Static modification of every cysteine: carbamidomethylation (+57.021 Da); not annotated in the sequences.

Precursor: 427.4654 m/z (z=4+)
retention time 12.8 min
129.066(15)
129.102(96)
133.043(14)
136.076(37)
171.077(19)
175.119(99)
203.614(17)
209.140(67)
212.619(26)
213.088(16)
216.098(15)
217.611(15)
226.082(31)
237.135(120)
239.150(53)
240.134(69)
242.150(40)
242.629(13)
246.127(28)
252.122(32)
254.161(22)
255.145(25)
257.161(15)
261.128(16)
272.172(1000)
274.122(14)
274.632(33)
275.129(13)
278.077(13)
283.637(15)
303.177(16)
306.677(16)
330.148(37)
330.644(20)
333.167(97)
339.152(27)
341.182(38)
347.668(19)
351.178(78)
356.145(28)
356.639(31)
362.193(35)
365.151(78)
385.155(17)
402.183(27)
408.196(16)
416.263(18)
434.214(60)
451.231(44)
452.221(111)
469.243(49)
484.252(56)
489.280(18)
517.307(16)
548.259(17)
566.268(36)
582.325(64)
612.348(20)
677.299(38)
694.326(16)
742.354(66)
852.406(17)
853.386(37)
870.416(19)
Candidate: HVNTNQCLQKPDPR (near certain)
Molecular formula: C70H115N25O23S
Calculated monoisotopic mass: 1705.8318 Da
Precursor error: +0.4 ppm
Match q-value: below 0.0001
Protein match: Polypeptide N-acetylgalactosaminyltransferase (NEZAVI_LOCUS9430, A0A9P0HDS9)
Location: 565-578
Observed mass: 1705.832 Da
Peak identities:
mz,ion
133.043,immonium C(cam)
175.119,y1
209.140,a2
213.088,int. PD
216.098,int. NT
217.611,b4-H2O++
237.135,b2
242.150,int. LQ
242.629,y4++
246.127,int. CL-CO
254.161,y2-H2O
255.145,y2-NH3
257.161,int. QK
272.172,y2
274.122,int. CL
274.632,b5-H2O++
283.637,b5++
306.677,y5++
333.167,b3-H2O
339.152,b6-NH3++
341.182,int. KPD
347.668,b6++
351.178,b3
362.193,y6-NH3++
402.183,int. QCL
434.214,b4-H2O
452.221,b4
469.243,int. QKPD
484.252,y4
548.259,b9++
566.268,b5
612.348,y5
677.299,b6-NH3
694.326,b6

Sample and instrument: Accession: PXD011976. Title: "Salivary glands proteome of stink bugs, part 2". Biological source: Nezara viridula. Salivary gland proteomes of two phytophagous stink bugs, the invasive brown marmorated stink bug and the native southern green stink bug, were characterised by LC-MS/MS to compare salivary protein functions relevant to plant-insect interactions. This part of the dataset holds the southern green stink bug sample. Experimental condition: material: salivary glands; sex and stage: mature female; extract: soluble protein extract, trypsin digest. The enzyme used for digestion was trypsin. Acquisition instrument: Q Exactive Plus.